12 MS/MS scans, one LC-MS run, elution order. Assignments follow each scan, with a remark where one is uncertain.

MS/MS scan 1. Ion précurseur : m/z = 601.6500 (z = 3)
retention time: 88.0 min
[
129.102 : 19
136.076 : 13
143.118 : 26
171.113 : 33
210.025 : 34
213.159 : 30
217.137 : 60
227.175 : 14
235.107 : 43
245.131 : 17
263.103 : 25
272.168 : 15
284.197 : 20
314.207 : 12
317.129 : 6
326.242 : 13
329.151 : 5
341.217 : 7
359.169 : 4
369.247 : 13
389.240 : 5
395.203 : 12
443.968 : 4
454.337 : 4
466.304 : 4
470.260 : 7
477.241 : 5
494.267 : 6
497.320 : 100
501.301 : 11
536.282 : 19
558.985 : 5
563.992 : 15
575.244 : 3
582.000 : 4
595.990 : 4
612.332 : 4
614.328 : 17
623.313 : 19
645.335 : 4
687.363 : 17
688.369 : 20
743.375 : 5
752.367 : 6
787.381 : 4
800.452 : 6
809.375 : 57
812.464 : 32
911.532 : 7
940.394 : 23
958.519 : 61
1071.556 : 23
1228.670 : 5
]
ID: VAEQFGVC[+57.0215]VSLDPKPR with an M+1 precursor
Confidence in the match: 90%
Fragment ions:
[
129.102 : 19 (?)
136.076 : 13 (?)
143.118 : 26 (a2)
171.113 : 33 (b2)
210.025 : 34 (?)
213.159 : 30 (?)
217.137 : 60 (?)
227.175 : 14 (?)
235.107 : 43 (?)
245.131 : 17 (?)
263.103 : 25 (?)
272.168 : 15 (y2)
284.197 : 20 (?)
314.207 : 12 (?)
317.129 : 6 (GVC[+57.0215] internal)
326.242 : 13 (?)
329.151 : 5 (?)
341.217 : 7 (?)
359.169 : 4 (?)
369.247 : 13 (?)
389.240 : 5 (?)
395.203 : 12 (?)
443.968 : 4 (?)
454.337 : 4 (?)
466.304 : 4 (?)
470.260 : 7 (?)
477.241 : 5 (?)
494.267 : 6 (?)
497.320 : 100 (y4)
501.301 : 11 (?)
536.282 : 19 (y9^2+)
558.985 : 5 (?)
563.992 : 15 (?)
575.244 : 3 (?)
582.000 : 4 (?)
595.990 : 4 (?)
612.332 : 4 (?)
614.328 : 17 (y11^2+)
623.313 : 19 (?)
645.335 : 4 (?)
687.363 : 17 (?)
688.369 : 20 (?)
743.375 : 5 (y13-NH3^2+)
752.367 : 6 (?)
787.381 : 4 (?)
800.452 : 6 (?)
809.375 : 57 (?)
812.464 : 32 (y7)
911.532 : 7 (y8)
940.394 : 23 (?)
958.519 : 61 (?)
1071.556 : 23 (y9)
1228.670 : 5 (?)
]

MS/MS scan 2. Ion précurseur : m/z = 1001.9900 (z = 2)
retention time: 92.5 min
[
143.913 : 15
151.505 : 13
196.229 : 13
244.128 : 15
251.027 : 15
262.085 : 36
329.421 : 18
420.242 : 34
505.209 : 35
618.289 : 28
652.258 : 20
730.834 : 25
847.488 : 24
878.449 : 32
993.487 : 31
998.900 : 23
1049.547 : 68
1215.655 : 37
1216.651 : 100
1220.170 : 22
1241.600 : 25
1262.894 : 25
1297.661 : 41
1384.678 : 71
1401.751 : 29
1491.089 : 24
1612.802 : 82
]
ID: TC[+57.0215]KDLSTFSDSLNITATK with an M+1 precursor
Confidence in the match: 90%
Fragment ions:
[
143.913 : 15 (?)
151.505 : 13 (?)
196.229 : 13 (?)
244.128 : 15 (KD internal)
251.027 : 15 (?)
262.085 : 36 (b2)
329.421 : 18 (?)
420.242 : 34 (y4)
505.209 : 35 (b4)
618.289 : 28 (b5)
652.258 : 20 (?)
730.834 : 25 (?)
847.488 : 24 (y8)
878.449 : 32 (?)
993.487 : 31 (?)
998.900 : 23 (?)
1049.547 : 68 (y10)
1215.655 : 37 (?)
1216.651 : 100 (?)
1220.170 : 22 (?)
1241.600 : 25 (?)
1262.894 : 25 (?)
1297.661 : 41 (y12)
1384.678 : 71 (y13)
1401.751 : 29 (?)
1491.089 : 24 (?)
1612.802 : 82 (y15)
]

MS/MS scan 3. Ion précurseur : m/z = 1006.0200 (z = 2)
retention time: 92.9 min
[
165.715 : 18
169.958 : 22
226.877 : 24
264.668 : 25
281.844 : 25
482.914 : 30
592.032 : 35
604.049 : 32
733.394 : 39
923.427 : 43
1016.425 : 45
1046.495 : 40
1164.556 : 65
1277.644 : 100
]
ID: KVYDAGVIQLAGSYPGESR with an M+1 precursor
Confidence in the match: 60%
Also possible: another sequence or form (40%)
Fragment ions:
[
165.715 : 18 (?)
169.958 : 22 (?)
226.877 : 24 (?)
264.668 : 25 (?)
281.844 : 25 (?)
482.914 : 30 (?)
592.032 : 35 (?)
604.049 : 32 (?)
733.394 : 39 (b7)
923.427 : 43 (y9)
1016.425 : 45 (?)
1046.495 : 40 (?)
1164.556 : 65 (y11)
1277.644 : 100 (y12)
]

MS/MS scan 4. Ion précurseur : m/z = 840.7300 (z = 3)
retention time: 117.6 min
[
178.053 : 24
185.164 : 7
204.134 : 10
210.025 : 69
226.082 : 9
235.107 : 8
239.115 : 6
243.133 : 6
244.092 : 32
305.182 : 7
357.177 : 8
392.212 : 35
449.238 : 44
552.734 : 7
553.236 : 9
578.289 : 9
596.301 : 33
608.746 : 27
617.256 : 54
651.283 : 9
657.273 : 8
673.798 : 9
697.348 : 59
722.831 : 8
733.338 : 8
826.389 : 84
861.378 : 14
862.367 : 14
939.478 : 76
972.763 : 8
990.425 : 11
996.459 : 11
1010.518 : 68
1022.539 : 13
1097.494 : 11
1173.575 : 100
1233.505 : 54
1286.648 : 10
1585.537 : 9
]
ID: GGEQTKMEENEIYAIETFGSTGK with an M+1 precursor
Confidence in the match: 99%
Fragment ions:
[
178.053 : 24 (?)
185.164 : 7 (?)
204.134 : 10 (y2)
210.025 : 69 (?)
226.082 : 9 (b3-H2O)
235.107 : 8 (YA internal)
239.115 : 6 (?)
243.133 : 6 (EI internal)
244.092 : 32 (b3)
305.182 : 7 (y3)
357.177 : 8 (NEI internal)
392.212 : 35 (y4)
449.238 : 44 (y5)
552.734 : 7 (b10^2+)
553.236 : 9 (b10^2+ isotope)
578.289 : 9 (y6-H2O)
596.301 : 33 (y6)
608.746 : 27 (b11-NH3^2+)
617.256 : 54 (b11^2+)
651.283 : 9 (?)
657.273 : 8 (?)
673.798 : 9 (b12^2+)
697.348 : 59 (y7)
722.831 : 8 (?)
733.338 : 8 (?)
826.389 : 84 (y8)
861.378 : 14 (b8)
862.367 : 14 (?)
939.478 : 76 (y9)
972.763 : 8 (?)
990.425 : 11 (b9)
996.459 : 11 (?)
1010.518 : 68 (y10)
1022.539 : 13 (?)
1097.494 : 11 (?)
1173.575 : 100 (y11)
1233.505 : 54 (b11)
1286.648 : 10 (y12)
1585.537 : 9 (?)
]

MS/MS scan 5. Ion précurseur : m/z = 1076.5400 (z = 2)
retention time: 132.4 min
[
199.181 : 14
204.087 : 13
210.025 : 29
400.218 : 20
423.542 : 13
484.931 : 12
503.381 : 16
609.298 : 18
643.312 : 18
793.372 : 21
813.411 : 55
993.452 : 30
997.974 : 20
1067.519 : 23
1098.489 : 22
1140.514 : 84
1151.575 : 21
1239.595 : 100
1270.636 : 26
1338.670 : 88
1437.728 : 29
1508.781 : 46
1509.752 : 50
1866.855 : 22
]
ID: GVKDNEAVVVFAENNFWGR with an M+1 precursor
Confidence in the match: 99%
Fragment ions:
[
199.181 : 14 (?)
204.087 : 13 (?)
210.025 : 29 (?)
400.218 : 20 (b4)
423.542 : 13 (?)
484.931 : 12 (?)
503.381 : 16 (?)
609.298 : 18 (?)
643.312 : 18 (b6)
793.372 : 21 (y6)
813.411 : 55 (b8)
993.452 : 30 (y8)
997.974 : 20 (y17^2+)
1067.519 : 23 (prec-NH3^2+)
1098.489 : 22 (?)
1140.514 : 84 (y9)
1151.575 : 21 (?)
1239.595 : 100 (y10)
1270.636 : 26 (?)
1338.670 : 88 (y11)
1437.728 : 29 (y12)
1508.781 : 46 (y13)
1509.752 : 50 (?)
1866.855 : 22 (y16)
]

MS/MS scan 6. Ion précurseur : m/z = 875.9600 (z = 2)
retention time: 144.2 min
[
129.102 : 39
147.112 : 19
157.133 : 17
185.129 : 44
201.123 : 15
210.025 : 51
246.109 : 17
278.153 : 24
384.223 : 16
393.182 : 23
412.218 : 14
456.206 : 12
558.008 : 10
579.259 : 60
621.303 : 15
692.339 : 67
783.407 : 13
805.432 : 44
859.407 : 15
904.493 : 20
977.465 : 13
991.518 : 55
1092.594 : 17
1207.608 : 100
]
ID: LATGSIDTSVIIWDMK with an M+1 precursor
Confidence in the match: 99%
Fragment ions:
[
129.102 : 39 (y1-H2O)
147.112 : 19 (y1)
157.133 : 17 (a2)
185.129 : 44 (b2)
201.123 : 15 (SI internal)
210.025 : 51 (?)
246.109 : 17 (TGS internal)
278.153 : 24 (y2)
384.223 : 16 (?)
393.182 : 23 (y3)
412.218 : 14 (b5-H2O)
456.206 : 12 (?)
558.008 : 10 (?)
579.259 : 60 (y4)
621.303 : 15 (?)
692.339 : 67 (y5)
783.407 : 13 (y14^2+)
805.432 : 44 (y6)
859.407 : 15 (?)
904.493 : 20 (y7)
977.465 : 13 (?)
991.518 : 55 (y8)
1092.594 : 17 (y9)
1207.608 : 100 (y10)
]

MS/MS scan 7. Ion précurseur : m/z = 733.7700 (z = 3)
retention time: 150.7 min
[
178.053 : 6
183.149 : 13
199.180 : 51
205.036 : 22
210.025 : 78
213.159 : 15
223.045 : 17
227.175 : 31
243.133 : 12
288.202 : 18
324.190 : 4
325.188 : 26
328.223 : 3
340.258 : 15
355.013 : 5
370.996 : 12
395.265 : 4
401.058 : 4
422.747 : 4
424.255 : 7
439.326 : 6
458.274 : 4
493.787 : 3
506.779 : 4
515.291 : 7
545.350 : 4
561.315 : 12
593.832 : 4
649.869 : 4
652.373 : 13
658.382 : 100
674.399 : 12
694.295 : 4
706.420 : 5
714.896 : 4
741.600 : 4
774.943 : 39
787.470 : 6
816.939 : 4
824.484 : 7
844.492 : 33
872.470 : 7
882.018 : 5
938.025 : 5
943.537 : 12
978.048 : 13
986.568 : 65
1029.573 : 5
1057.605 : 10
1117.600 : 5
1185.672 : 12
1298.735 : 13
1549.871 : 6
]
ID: LIPNLVHILQNVGELKELR with an M+1 precursor
Confidence in the match: 99%
Fragment ions:
[
178.053 : 6 (?)
183.149 : 13 (?)
199.180 : 51 (a2)
205.036 : 22 (?)
210.025 : 78 (?)
213.159 : 15 (LV internal)
223.045 : 17 (?)
227.175 : 31 (b2)
243.133 : 12 (EL internal)
288.202 : 18 (y2)
324.190 : 4 (?)
325.188 : 26 (IPN internal)
328.223 : 3 (?)
340.258 : 15 (?)
355.013 : 5 (?)
370.996 : 12 (?)
395.265 : 4 (?)
401.058 : 4 (?)
422.747 : 4 (y7^2+)
424.255 : 7 (PNLV internal)
439.326 : 6 (?)
458.274 : 4 (?)
493.787 : 3 (?)
506.779 : 4 (?)
515.291 : 7 (?)
545.350 : 4 (y4)
561.315 : 12 (PNLVH internal)
593.832 : 4 (?)
649.869 : 4 (y11^2+)
652.373 : 13 (?)
658.382 : 100 (?)
674.399 : 12 (PNLVHI internal)
694.295 : 4 (?)
706.420 : 5 (b13^2+)
714.896 : 4 (?)
741.600 : 4 (?)
774.943 : 39 (y13^2+)
787.470 : 6 (b7)
816.939 : 4 (?)
824.484 : 7 (y14^2+)
844.492 : 33 (y7)
872.470 : 7 (?)
882.018 : 5 (?)
938.025 : 5 (?)
943.537 : 12 (?)
978.048 : 13 (y17-NH3^2+)
986.568 : 65 (y17^2+)
1029.573 : 5 (?)
1057.605 : 10 (y9)
1117.600 : 5 (?)
1185.672 : 12 (y10)
1298.735 : 13 (y11)
1549.871 : 6 (?)
]

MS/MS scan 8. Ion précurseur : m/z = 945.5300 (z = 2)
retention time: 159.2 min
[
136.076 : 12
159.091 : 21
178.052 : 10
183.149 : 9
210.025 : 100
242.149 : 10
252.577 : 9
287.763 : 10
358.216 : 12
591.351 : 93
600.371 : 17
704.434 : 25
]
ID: IMLDTIRREIATSIEK with an M+1 precursor
Confidence in the match: 30%
Also possible: another sequence or form (70%)
Fragment ions:
[
136.076 : 12 (?)
159.091 : 21 (?)
178.052 : 10 (?)
183.149 : 9 (?)
210.025 : 100 (?)
242.149 : 10 (?)
252.577 : 9 (?)
287.763 : 10 (?)
358.216 : 12 (b3)
591.351 : 93 (?)
600.371 : 17 (?)
704.434 : 25 (?)
]

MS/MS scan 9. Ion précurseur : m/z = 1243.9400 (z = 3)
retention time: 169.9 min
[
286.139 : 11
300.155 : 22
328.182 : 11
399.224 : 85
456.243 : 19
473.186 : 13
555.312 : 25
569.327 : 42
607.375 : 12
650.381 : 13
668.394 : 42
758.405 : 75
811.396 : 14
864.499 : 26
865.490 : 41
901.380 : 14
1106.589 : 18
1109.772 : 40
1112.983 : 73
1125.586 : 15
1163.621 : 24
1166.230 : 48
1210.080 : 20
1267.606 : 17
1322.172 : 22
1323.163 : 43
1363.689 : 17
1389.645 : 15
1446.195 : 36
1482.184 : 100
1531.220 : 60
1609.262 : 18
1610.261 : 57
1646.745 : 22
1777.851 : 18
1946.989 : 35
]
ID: VALDLGVVADEDLIDEDGLLQEEDFEKPTGDQLK with an M+1 precursor
Confidence in the match: 60%
Also possible: another sequence or form (40%)
Fragment ions:
[
286.139 : 11 (DLG internal)
300.155 : 22 (ALD internal)
328.182 : 11 (?)
399.224 : 85 (b4)
456.243 : 19 (EKPT internal)
473.186 : 13 (DEDL internal)
555.312 : 25 (?)
569.327 : 42 (b6)
607.375 : 12 (?)
650.381 : 13 (b7-H2O)
668.394 : 42 (b7)
758.405 : 75 (y7)
811.396 : 14 (?)
864.499 : 26 (?)
865.490 : 41 (?)
901.380 : 14 (?)
1106.589 : 18 (?)
1109.772 : 40 (?)
1112.983 : 73 (?)
1125.586 : 15 (?)
1163.621 : 24 (?)
1166.230 : 48 (?)
1210.080 : 20 (y21^2+)
1267.606 : 17 (?)
1322.172 : 22 (?)
1323.163 : 43 (?)
1363.689 : 17 (?)
1389.645 : 15 (y12-NH3)
1446.195 : 36 (y25^2+)
1482.184 : 100 (?)
1531.220 : 60 (y27^2+)
1609.262 : 18 (y29^2+)
1610.261 : 57 (?)
1646.745 : 22 (y14-NH3)
1777.851 : 18 (?)
1946.989 : 35 (y17)
]

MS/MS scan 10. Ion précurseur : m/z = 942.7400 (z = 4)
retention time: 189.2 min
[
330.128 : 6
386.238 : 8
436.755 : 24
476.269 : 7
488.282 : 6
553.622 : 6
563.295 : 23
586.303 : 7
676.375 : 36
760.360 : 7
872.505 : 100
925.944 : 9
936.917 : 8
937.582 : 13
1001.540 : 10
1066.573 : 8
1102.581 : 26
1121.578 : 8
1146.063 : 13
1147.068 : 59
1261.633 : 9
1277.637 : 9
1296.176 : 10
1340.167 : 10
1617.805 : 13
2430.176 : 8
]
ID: SLSVYHPQLAYC[+57.0215]VVQFIEKDSSLTEPVISGMLR with an M+1 precursor
Confidence in the match: 55%
Also possible: another sequence or form (45%)
Fragment ions:
[
330.128 : 6 (?)
386.238 : 8 (?)
436.755 : 24 (y8^2+)
476.269 : 7 (y4)
488.282 : 6 (VQFI internal)
553.622 : 6 (?)
563.295 : 23 (y5)
586.303 : 7 (?)
676.375 : 36 (y6)
760.360 : 7 (?)
872.505 : 100 (y8)
925.944 : 9 (?)
936.917 : 8 (?)
937.582 : 13 (?)
1001.540 : 10 (y9)
1066.573 : 8 (y19-H2O^2+)
1102.581 : 26 (y10)
1121.578 : 8 (?)
1146.063 : 13 (?)
1147.068 : 59 (?)
1261.633 : 9 (?)
1277.637 : 9 (?)
1296.176 : 10 (?)
1340.167 : 10 (?)
1617.805 : 13 (b14)
2430.176 : 8 (?)
]

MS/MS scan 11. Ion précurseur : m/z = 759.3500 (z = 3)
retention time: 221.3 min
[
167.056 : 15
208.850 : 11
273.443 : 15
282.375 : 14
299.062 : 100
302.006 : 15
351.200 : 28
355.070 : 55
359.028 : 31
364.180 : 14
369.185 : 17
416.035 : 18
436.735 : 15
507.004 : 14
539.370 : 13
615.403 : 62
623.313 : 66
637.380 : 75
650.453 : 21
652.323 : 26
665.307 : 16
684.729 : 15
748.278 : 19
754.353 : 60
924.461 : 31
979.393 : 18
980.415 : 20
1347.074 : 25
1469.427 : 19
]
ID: GTGLC[+57.0215]MMVEVLC[+57.0215]GIMGGSAFGK with an M+1 precursor
Confidence in the match: 60%
Also possible: another sequence or form (40%)
Fragment ions:
[
167.056 : 15 (?)
208.850 : 11 (?)
273.443 : 15 (?)
282.375 : 14 (?)
299.062 : 100 (?)
302.006 : 15 (?)
351.200 : 28 (y3)
355.070 : 55 (?)
359.028 : 31 (?)
364.180 : 14 (?)
369.185 : 17 (?)
416.035 : 18 (?)
436.735 : 15 (?)
507.004 : 14 (?)
539.370 : 13 (?)
615.403 : 62 (?)
623.313 : 66 (y7)
637.380 : 75 (?)
650.453 : 21 (?)
652.323 : 26 (?)
665.307 : 16 (?)
684.729 : 15 (?)
748.278 : 19 (?)
754.353 : 60 (y8)
924.461 : 31 (y10)
979.393 : 18 (b9)
980.415 : 20 (?)
1347.074 : 25 (?)
1469.427 : 19 (?)
]

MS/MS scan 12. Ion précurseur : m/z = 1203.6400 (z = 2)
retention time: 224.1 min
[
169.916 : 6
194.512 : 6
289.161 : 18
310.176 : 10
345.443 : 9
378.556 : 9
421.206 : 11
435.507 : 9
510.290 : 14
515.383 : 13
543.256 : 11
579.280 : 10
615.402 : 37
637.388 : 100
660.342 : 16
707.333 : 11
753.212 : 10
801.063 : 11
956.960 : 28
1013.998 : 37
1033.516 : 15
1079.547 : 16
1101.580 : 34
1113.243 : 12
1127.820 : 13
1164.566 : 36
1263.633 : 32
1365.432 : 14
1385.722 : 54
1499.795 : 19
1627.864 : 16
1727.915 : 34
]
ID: SIGSSFVTQLGNIYSDLLSLYK with an M+1 precursor
Confidence in the match: 90%
Fragment ions:
[
169.916 : 6 (?)
194.512 : 6 (?)
289.161 : 18 (?)
310.176 : 10 (y2)
345.443 : 9 (?)
378.556 : 9 (?)
421.206 : 11 (SSFV internal)
435.507 : 9 (?)
510.290 : 14 (y4)
515.383 : 13 (?)
543.256 : 11 (?)
579.280 : 10 (b6)
615.402 : 37 (?)
637.388 : 100 (?)
660.342 : 16 (b7-H2O)
707.333 : 11 (?)
753.212 : 10 (?)
801.063 : 11 (?)
956.960 : 28 (?)
1013.998 : 37 (?)
1033.516 : 15 (?)
1079.547 : 16 (?)
1101.580 : 34 (y9)
1113.243 : 12 (?)
1127.820 : 13 (?)
1164.566 : 36 (?)
1263.633 : 32 (?)
1365.432 : 14 (?)
1385.722 : 54 (y12)
1499.795 : 19 (?)
1627.864 : 16 (?)
1727.915 : 34 (y15)
]

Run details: Sample source (organism): Caenorhabditis elegans. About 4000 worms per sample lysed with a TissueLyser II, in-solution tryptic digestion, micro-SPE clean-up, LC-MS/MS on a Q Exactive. Sample details: material: whole worms; extract: tryptic digest of worm lysate. Peptides were produced with trypsin as the protease. The experiment used Q Exactive as its mass spectrometer.